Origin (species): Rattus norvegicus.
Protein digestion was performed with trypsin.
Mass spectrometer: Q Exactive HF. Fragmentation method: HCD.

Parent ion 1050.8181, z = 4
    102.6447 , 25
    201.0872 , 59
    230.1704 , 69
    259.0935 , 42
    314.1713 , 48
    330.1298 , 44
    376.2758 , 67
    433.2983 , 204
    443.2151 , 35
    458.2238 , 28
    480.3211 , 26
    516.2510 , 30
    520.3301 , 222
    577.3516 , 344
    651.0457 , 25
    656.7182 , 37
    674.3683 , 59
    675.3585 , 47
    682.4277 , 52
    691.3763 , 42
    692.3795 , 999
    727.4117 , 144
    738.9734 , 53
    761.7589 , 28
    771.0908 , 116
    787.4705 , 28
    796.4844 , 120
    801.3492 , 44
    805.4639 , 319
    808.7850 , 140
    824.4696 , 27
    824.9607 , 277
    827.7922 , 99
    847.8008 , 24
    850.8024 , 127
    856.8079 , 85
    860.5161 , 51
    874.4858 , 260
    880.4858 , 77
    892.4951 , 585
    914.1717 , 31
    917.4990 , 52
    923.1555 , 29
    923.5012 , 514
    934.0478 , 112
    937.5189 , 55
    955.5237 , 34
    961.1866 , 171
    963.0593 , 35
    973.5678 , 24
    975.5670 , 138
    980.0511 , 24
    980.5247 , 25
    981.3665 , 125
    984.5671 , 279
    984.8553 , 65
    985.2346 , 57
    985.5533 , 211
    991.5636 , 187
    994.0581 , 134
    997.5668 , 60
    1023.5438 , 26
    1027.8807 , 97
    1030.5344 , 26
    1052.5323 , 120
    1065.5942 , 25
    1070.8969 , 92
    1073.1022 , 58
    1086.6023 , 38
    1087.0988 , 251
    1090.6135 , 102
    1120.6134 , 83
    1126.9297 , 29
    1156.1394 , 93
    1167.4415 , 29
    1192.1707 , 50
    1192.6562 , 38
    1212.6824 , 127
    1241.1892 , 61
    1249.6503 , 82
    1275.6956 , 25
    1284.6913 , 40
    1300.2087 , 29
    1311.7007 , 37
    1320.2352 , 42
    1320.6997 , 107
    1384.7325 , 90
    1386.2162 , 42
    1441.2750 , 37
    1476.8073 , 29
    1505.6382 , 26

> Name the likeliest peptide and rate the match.
[+229.1629]-TIGTK[+229.1629]PVAHIDQFTPDMLGSAELAEEVSLNGSGK[+229.1629]
How sure: 99%

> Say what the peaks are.
923.5012 [b22³⁺] | 577.3516 [y4] | 984.5671 [b14²⁺] | 874.4858 [y7-NH3] | 520.3301 [y3] | 433.2983 [y2] | 961.1866 [b23³⁺] | 727.4117 [b16³⁺] | 808.7850 [b18³⁺] | 975.5670 [b14-H2O²⁺] | 1212.6824 [b18²⁺] | 796.4844 [b11²⁺] | 771.0908 [b17³⁺] | 934.0478 [b13²⁺] | 1090.6135 [b16²⁺] | 827.7922 [b19³⁺] | 1027.8807 [b25³⁺] | 1156.1394 [b17²⁺] | 1070.8969 [b26³⁺] | 1384.7325 [b22²⁺] | 856.8079 [b20³⁺] | 880.4858 [b21³⁺] | 230.1704 [intact tag] | 376.2758 [y1] | 984.8553 [b24³⁺] | 1241.1892 [b19²⁺] | 201.0872 [int(AE)] | 674.3683 [y5-NH3] | 738.9734 [b10²⁺] | 682.4277 [b9²⁺] | 860.5161 [b12²⁺] | 314.1713 [int(AEL)] | 330.1298 [int(AEE)] | 259.0935 [int(EE)] | 1320.2352 [b21²⁺] | 1284.6913 [b20²⁺] | 656.7182 [b14³⁺] | 1311.7007 [b21-NH3²⁺] | 1441.2750 [b23²⁺] | 443.2151 [int(ELAE)] | 1476.8073 [b24²⁺] | 787.4705 [b11-H2O²⁺] | 480.3211 [b5²⁺] | 1275.6956 [b20-H2O²⁺] | 973.5678 [y8-NH3]

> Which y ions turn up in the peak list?
y1, y2, y3 and y4.

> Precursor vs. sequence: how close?
The calculated m/z equals 1050.8171; accordingly, the error equals +1.0 ppm.

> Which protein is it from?
T-complex protein 1 subunit delta (Cct4, Q7TPB1), residues 339 to 372.

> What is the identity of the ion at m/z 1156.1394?
The ion observed at m/z 1156.1394 is b17²⁺. It represents the first 17 residues (TIGTKPVAHIDQFTPDM), charge 2+.